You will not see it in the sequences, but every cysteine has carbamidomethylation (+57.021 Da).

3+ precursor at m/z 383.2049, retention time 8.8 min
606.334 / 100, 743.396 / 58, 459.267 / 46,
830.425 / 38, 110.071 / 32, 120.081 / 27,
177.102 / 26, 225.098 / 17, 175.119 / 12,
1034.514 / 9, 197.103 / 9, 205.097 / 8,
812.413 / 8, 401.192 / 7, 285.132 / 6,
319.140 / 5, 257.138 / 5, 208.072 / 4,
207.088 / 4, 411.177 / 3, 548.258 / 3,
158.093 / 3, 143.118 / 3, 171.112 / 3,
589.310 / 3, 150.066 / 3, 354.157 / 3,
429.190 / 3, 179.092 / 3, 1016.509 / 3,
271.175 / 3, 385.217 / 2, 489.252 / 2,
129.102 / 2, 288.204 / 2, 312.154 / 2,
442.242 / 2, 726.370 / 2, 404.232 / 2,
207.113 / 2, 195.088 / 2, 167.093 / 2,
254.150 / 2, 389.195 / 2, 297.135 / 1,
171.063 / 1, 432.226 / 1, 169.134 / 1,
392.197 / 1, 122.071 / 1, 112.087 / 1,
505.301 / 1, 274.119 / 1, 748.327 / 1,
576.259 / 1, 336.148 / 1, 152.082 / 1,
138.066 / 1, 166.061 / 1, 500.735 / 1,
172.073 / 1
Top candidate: LGFSHFGNIR
Estimated confidence: 0.99
Molecular formula: C53H78N16O13 | Matched intensity: 88% | Bond coverage: 8 of 9 | Order not shown by the fragments: G7-N8
Peak identities:
110.071: imm H
112.087: imm R-NH3
120.081: imm F
143.118: a2+
158.093: y1-NH3+
171.112: b2+
172.073: int(GN)
175.119: y1+
177.102: int(GF-CO)
197.103: int(SH-CO)
205.097: int(GF)
207.088: int(SH-H2O)
225.098: int(SH)
257.138: int(HF-CO)
271.175: y2-NH3+
285.132: int(HF)
288.204: y2+
319.140: int(FGN)
385.217: y3-NH3+
429.190: int(GFSH)
432.226: int(FGNI)
442.242: y4-NH3+
459.267: y4+
489.252: y8++
589.310: y5-NH3+
606.334: y5+
726.370: y6-NH3+
743.396: y6+
812.413: y7-H2O+
830.425: y7+
1016.509: y9-H2O+
1034.514: y9+

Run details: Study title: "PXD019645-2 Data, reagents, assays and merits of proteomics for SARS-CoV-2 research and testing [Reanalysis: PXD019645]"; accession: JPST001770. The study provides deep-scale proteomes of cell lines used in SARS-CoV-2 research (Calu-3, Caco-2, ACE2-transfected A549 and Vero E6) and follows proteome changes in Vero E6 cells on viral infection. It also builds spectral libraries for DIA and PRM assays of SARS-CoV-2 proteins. The digesting enzyme was trypsin. Instrument: Orbitrap Fusion Lumos.